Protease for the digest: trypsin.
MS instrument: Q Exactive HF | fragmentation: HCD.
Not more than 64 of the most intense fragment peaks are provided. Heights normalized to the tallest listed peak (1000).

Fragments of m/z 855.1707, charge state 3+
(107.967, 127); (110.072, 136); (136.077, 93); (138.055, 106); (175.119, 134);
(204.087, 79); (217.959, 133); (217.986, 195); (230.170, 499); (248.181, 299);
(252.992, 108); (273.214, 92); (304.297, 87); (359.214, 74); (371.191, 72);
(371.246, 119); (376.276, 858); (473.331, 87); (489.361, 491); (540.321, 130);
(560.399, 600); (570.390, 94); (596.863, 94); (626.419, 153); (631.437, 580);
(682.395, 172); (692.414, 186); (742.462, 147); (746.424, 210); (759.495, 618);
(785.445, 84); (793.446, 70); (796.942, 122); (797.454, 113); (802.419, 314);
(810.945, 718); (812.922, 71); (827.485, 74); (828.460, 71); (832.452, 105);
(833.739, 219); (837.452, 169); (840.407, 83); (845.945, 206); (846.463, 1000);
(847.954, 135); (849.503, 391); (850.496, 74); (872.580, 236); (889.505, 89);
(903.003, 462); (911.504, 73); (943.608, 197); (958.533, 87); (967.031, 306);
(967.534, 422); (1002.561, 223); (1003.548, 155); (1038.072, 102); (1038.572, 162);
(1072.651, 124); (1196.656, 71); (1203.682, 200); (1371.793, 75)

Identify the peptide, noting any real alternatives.
1. (+229.16)-AIRPHQFLGNQEAIQAAIK(+229.16) | very high

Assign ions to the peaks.
110.072 (imm. H) | 230.170 (cleaved tag) | 273.214 (a1+) | 376.276 (y1+) | 489.361 (y2+) | 540.321 (b7++) | 560.399 (y3+) | 570.390 (b3+) | 596.863 (b8++) | 631.437 (y4+) | 682.395 (b10++) | 742.462 (y5-NH3+) | 746.424 (b11++) | 759.495 (y5+) | 810.945 (b12++) | 837.452 (b13-H2O++) | 846.463 (b13++) | 849.503 (precursor-NH3+++) | 872.580 (y6+) | 903.003 (b14++) | 943.608 (y7+) | 958.533 (b15-NH3++) | 967.031 (b15++) | 967.534 (b15++ M+1) | 1002.561 (b16++) | 1038.072 (b17++) | 1038.572 (b17++ M+1) | 1072.651 (y8+) | 1371.793 (y11+)

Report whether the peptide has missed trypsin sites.
Missed sites: 0.

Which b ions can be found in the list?
b3, b7, b8, b10, b11, b12, b13, b14, b15, b16 and b17.

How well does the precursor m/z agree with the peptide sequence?
theoretical_mz=855.1673; error=+4.0 ppm.

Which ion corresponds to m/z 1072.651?
m/z 1072.651 is identified as y8+, representing the last 8 residues (EAIQAAIK), charge 1+.